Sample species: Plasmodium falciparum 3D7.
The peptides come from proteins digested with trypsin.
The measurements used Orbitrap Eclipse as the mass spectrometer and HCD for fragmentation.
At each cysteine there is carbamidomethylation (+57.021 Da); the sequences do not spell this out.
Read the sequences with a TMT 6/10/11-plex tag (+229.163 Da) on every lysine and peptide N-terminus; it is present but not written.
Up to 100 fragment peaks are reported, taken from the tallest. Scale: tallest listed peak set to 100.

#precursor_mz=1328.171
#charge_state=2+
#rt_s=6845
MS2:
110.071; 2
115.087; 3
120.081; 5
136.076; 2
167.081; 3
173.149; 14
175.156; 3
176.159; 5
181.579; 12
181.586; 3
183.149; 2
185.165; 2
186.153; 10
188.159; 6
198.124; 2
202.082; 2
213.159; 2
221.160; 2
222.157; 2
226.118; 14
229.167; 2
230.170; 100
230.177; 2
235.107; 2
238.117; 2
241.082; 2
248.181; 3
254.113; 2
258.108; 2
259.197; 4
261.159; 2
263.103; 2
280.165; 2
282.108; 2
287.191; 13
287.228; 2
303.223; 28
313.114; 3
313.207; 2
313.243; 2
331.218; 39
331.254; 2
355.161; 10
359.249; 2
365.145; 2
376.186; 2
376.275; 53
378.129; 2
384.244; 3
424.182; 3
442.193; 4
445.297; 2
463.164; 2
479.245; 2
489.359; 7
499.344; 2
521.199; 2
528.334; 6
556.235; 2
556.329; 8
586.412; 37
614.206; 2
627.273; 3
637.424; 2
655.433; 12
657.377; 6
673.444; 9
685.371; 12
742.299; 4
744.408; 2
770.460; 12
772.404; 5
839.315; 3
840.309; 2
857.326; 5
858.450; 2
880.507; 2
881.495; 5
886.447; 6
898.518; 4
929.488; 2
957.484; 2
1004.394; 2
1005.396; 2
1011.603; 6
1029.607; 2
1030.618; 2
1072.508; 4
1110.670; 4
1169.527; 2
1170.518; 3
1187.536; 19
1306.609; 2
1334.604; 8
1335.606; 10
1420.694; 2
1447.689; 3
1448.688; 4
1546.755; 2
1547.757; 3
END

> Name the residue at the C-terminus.
K, lysine.

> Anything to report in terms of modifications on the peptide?
Yes, the peptide is modified: phosphorylation on S16.

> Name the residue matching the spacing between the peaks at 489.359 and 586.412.
The gap is 97.053, which matches proline (P), residue mass 97.053.

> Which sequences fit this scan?
TPQESNADDFIVIQDS[+79.9663]PIK [0.99]

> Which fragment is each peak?
230.170 tag ion
376.275 y1
331.218 b1
586.412 y3
303.223 a1
1187.536 b9
226.118 int(PQ)
770.460 y5-H3PO4
655.433 y4-H3PO4
685.371 b4
355.161 int(PQE)
1335.606 b10 isotope
556.329 b3
1334.604 b10
489.359 y2
1011.603 y7-H3PO4
528.334 a3
886.447 b6
657.377 a4
120.081 immonium F
772.404 b5
1448.688 b11 isotope
1072.508 b8
898.518 y6-H3PO4
1110.670 y8-H3PO4
442.193 int(PQES)
1170.518 b9-NH3
627.273 int(PQESNA)
1447.689 b11
1547.757 b12 isotope
1306.609 a10
744.408 a5
858.450 a6
198.124 int(PQ-CO)
1169.527 b9-H2O
376.186 int(DFI)
957.484 b7
235.107 int(DF-CO)
556.235 int(PQESN)
929.488 a7
359.249 y1-NH3
258.108 int(QE)
185.165 int(IV-CO)
202.082 int(SN)
263.103 int(DF)
213.159 int(IV)
378.129 int(DDF)
261.159 int(FI)
1546.755 b12